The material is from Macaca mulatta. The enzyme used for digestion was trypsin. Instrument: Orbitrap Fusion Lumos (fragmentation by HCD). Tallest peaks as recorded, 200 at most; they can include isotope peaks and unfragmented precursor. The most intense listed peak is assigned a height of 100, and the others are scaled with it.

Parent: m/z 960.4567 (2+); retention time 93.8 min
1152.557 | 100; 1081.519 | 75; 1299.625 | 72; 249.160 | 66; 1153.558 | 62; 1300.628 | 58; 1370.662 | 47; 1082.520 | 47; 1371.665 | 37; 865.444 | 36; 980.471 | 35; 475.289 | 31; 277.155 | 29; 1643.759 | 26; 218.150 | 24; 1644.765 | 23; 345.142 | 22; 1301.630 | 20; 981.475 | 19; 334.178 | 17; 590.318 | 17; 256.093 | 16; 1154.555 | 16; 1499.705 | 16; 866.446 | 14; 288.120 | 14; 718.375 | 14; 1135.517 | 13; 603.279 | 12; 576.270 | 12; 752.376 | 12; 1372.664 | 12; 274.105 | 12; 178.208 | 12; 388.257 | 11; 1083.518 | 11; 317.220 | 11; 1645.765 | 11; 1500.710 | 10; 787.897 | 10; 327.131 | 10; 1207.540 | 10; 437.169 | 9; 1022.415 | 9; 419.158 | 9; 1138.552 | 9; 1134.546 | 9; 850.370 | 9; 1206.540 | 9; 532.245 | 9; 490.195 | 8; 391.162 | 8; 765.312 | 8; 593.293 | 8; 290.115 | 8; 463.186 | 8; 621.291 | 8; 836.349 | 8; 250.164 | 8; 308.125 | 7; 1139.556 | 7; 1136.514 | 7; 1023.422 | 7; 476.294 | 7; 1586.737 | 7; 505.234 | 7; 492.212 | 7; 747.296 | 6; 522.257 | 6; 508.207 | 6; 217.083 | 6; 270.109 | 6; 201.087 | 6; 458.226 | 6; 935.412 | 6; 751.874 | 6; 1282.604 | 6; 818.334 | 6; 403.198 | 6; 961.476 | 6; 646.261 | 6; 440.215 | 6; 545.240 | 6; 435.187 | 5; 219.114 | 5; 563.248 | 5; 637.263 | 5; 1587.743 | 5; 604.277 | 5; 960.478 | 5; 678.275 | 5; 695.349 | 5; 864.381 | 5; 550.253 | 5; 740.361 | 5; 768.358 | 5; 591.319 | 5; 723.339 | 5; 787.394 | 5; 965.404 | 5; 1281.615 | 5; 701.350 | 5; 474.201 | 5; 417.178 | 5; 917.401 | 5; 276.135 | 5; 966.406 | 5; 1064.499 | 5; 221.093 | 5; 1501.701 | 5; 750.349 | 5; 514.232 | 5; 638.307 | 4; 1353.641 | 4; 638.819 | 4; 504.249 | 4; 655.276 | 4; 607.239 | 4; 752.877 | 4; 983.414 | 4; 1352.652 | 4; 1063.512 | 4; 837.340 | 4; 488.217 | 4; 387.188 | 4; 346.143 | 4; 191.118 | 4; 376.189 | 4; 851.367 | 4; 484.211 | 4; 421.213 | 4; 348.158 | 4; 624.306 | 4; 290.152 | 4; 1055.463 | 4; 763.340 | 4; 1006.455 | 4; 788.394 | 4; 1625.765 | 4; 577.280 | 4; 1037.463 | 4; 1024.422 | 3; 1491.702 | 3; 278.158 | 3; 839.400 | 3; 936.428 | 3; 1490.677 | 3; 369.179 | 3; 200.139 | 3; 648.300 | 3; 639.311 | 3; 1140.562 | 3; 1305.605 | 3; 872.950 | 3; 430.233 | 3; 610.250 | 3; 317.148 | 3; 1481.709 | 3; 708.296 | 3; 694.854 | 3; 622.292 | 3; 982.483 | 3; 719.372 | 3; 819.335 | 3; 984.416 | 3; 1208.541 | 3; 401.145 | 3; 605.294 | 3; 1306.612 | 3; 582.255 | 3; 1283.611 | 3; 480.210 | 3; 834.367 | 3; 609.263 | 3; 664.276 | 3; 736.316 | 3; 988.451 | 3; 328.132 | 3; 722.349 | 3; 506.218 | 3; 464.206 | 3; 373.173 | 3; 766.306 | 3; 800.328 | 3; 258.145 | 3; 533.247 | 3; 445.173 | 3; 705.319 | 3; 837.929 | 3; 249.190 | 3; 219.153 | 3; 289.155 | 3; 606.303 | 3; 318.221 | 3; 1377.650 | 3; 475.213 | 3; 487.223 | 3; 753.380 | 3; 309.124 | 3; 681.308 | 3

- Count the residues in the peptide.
  The peptide has 18 residues.

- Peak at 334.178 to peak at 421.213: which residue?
  The gap amounts to 87.035; the matching residue is serine (S) at residue mass 87.032.

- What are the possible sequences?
  LYGSEAFATDFQDSAVAK (99%)

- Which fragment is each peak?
  218.150: y2 +AK
317.220: y3 +V
388.257: y4 +A
475.289: y5 +S
590.318: y6 +D
718.375: y7 +Q
865.444: y8 +F
980.471: y9 +D
1081.519: y10 +T
1152.557: y11 +A
1299.625: y12 +F
1370.662: y13 +A
1499.705: y14 +E
750.349: y14^2
1586.737: y15 +S
1643.759: y16 +G
277.155: b2 +LY
334.178: b3 +G
421.213: b4 +S
550.253: b5 +E
621.291: b6 +A
768.358: b7 +F
839.400: b8 +A
1055.463: b10 +TD
200.139: y2-18
701.350: y7-17
1063.512: y10-18
1064.499: y10-17
1134.546: y11-18
1281.615: y12-18
1282.604: y12-17
1352.652: y13-18
1353.641: y13-17
403.198: b4-18
532.245: b5-18
603.279: b6-18
1037.463: b10-18
249.160: a2
522.257: a5
593.293: a6
740.361: a7
191.118: internal-AF-28
201.087: internal-EA
217.083: internal-SE
219.114: internal-AF
221.093: internal-YG
256.093: internal-GSE-18
258.145: internal-SAV
270.109: internal-SEA-18
274.105: internal-GSE
276.135: internal-FQ
288.120: internal-SEA
290.115: internal-YGS-18
290.152: internal-AFA
308.125: internal-YGS
345.142: internal-GSEA
348.158: internal-EAF
373.173: internal-DSAV
391.162: internal-DFQ
435.187: internal-SEAF
437.169: internal-YGSE
492.212: internal-TDFQ
219.153: y2 iso1
250.164: a2 iso1
278.158: b2 iso1
318.221: y3 iso1
346.143: internal-GSEA iso1
476.294: y5 iso1
533.247: b5-18 iso1
591.319: y6 iso1
604.277: b6-18 iso1
622.292: b6 iso1
866.446: y8 iso1
981.475: y9 iso1
982.483: y9 iso2
1082.520: y10 iso1
1083.518: y10 iso2
1153.558: y11 iso1
1154.555: y11 iso2
1283.611: y12-17 iso1
1300.628: y12 iso1
1301.630: y12 iso2
1371.665: y13 iso1
1372.664: y13 iso2
1500.710: y14 iso1
1501.701: y14 iso2
1587.743: y15 iso1
1644.765: y16 iso1
1645.765: y16 iso2

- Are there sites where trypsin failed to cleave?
  None were missed.

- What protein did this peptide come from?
  Serpin domain-containing protein (EGK_18506, A0A5K1UMZ5), residues 185 to 202 (not unique: other genes encoding it, 1).

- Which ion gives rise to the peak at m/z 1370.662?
  m/z 1370.662 = y13; the last 13 residues (AFATDFQDSAVAK), charge 1+.

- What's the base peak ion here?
  The ion y11 gives the peak at m/z 1152.557; it corresponds to the last 11 residues (ATDFQDSAVAK), charge 1+.